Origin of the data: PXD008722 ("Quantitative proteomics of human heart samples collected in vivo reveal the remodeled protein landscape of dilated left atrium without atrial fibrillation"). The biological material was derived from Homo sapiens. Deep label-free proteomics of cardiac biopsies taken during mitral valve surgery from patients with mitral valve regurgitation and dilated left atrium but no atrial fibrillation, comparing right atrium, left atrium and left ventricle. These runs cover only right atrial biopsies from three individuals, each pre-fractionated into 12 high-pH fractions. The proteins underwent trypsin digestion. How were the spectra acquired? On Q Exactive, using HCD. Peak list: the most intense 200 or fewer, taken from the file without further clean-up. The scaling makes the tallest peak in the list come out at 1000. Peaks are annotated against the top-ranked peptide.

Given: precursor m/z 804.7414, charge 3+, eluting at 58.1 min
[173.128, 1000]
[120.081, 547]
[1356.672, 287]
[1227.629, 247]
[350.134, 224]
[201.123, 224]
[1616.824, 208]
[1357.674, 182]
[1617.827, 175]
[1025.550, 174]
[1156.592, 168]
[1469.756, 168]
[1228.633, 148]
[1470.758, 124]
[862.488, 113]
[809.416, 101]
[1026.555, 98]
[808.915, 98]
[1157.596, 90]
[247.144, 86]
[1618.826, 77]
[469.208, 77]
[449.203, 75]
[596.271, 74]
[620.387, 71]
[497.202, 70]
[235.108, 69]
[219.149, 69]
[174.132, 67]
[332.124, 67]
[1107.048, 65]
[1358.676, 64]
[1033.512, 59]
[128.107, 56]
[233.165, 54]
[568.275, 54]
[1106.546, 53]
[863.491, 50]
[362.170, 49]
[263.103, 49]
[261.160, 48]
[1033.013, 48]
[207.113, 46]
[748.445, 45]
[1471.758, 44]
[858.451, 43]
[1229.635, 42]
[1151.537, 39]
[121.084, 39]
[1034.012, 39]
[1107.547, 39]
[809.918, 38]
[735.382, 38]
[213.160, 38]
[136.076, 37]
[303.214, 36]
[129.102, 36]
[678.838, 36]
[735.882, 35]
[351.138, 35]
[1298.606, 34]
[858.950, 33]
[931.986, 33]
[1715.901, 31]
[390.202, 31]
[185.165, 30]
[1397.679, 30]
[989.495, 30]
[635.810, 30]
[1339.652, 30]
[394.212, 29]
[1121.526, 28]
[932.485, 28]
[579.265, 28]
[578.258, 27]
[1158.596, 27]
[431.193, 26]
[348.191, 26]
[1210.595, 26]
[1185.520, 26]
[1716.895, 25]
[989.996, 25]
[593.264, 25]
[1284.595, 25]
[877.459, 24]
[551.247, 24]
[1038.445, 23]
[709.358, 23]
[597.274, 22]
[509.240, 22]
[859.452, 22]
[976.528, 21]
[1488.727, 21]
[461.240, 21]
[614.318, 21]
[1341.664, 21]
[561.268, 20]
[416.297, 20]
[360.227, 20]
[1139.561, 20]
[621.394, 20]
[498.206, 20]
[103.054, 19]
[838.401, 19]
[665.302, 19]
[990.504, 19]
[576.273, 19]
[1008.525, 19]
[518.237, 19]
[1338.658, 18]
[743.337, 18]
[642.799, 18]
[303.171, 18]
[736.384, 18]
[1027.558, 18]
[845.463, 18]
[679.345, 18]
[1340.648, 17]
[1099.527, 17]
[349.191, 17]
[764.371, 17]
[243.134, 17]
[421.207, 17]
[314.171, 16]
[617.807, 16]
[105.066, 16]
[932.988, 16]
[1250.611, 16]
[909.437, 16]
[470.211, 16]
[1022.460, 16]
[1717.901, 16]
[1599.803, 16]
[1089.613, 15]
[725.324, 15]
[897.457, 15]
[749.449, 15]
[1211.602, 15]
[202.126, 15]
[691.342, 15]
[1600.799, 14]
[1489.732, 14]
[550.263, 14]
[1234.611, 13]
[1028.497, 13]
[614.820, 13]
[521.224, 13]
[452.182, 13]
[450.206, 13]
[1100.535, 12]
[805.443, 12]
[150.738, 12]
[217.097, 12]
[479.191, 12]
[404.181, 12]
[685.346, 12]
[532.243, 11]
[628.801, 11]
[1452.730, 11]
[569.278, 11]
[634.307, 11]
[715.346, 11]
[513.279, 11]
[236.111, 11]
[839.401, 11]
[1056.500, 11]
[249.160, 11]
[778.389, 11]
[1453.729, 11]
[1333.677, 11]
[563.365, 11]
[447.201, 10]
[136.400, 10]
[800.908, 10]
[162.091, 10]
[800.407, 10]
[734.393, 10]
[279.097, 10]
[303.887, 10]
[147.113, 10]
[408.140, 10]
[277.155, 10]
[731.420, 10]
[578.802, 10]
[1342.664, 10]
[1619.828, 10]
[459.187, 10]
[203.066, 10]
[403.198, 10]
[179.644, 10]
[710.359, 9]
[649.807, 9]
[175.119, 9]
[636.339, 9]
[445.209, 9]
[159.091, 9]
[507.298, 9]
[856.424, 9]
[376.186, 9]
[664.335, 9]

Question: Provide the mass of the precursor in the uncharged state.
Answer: Subtract 1.00728 from the m/z and multiply the result by 3: 2411.202 Da.

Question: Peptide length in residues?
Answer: It has 20 residues.

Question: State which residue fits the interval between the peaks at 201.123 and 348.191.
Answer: Peak-to-peak difference 147.068; matches phenylalanine (F), residue mass 147.068.

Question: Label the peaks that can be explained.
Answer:
147.11: y1+
303.21: y2+
416.30: y3+
563.37: y4+
620.39: y5+
748.45: y6+
862.49: y7+
1025.55: y8+
513.28: y8++
1156.59: y9+
578.80: y9++
1227.63: y10+
614.32: y10++
1356.67: y11+
678.84: y11++
1469.76: y12+
735.38: y12++
1616.82: y13+
808.92: y13++
1715.90: y14+
858.45: y14++
931.99: y15++
989.50: y16++
1033.01: y17++
1106.55: y18++
201.12: b2+
348.19: b3+
129.10: y1-H2O+
731.42: y6-NH3+
845.46: y7-NH3+
1008.53: y8-NH3+
1139.56: y9-NH3+
1210.60: y10-NH3+
1338.66: y11-H2O+
1339.65: y11-NH3+
1452.73: y12-NH3+
1599.80: y13-NH3+
800.41: y13-NH3++
532.24: b5-H2O+
173.13: a2+
203.07: internal-SD
207.11: internal-FS-CO
217.10: internal-FS-H2O
219.15: internal-FV-CO
233.17: internal-IF-CO
235.11: internal-FS
243.13: internal-LE
247.14: internal-FV
261.16: internal-IF
263.10: internal-DF
314.17: internal-LEA
332.12: internal-EAM
350.13: internal-FSD
360.23: internal-VFL
362.17: internal-DFV
390.20: internal-FLE
394.21: internal-FVF
445.21: internal-LEAM
447.20: internal-NQGF
449.20: internal-SDFV
461.24: internal-FLEA
497.20: internal-FSDF
507.30: internal-FVFL
509.24: internal-DFVF
120.08: immonium F
136.08: immonium Y
121.08: immonium F 13C
174.13: a2+ 13C
202.13: b2+ 13C
236.11: internal-FS 13C
351.14: internal-FSD 13C
450.21: internal-SDFV 13C
498.21: internal-FSDF 13C
614.82: y10++ 13C
621.39: y5+ 13C
679.35: y11++ 13C
735.88: y12++ 13C
736.38: y12++ 13C2
749.45: y6+ 13C
800.91: y13-NH3++ 13C
809.42: y13++ 13C
809.92: y13++ 13C2
858.95: y14++ 13C
859.45: y14++ 13C2
863.49: y7+ 13C
932.49: y15++ 13C
932.99: y15++ 13C2
990.00: y16++ 13C
990.50: y16++ 13C2
1026.56: y8+ 13C
1027.56: y8+ 13C2
1033.51: y17++ 13C
1034.01: y17++ 13C2
1107.05: y18++ 13C
1107.55: y18++ 13C2
1157.60: y9+ 13C
1158.60: y9+ 13C2
1211.60: y10-NH3+ 13C
1228.63: y10+ 13C
1229.64: y10+ 13C2
1340.65: y11-NH3+ 13C
1357.67: y11+ 13C
1358.68: y11+ 13C2
1453.73: y12-NH3+ 13C
1470.76: y12+ 13C
1471.76: y12+ 13C2
1600.80: y13-NH3+ 13C
1617.83: y13+ 13C
1618.83: y13+ 13C2
1619.83: y13+ 13C3
1716.90: y14+ 13C
1717.90: y14+ 13C2

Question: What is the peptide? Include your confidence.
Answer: SIFSDFVFLEAMYNQGFIRK 0.99

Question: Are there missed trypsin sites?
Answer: Uncut after R19; total 1.

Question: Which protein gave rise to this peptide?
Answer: NADH dehydrogenase [ubiquinone] 1 alpha subcomplex subunit 10, mitochondrial (NDUFA10, O95299), residues 162 to 181.

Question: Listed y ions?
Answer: y1, y2, y3, y4, y5, y6, y7, y8, y9, y10, y11, y12, y13, y14, y15, y16, y17 and y18.

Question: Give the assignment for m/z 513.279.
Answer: The annotation at m/z 513.279 is y8++, which stands for the last 8 residues (YNQGFIRK), charge 2+.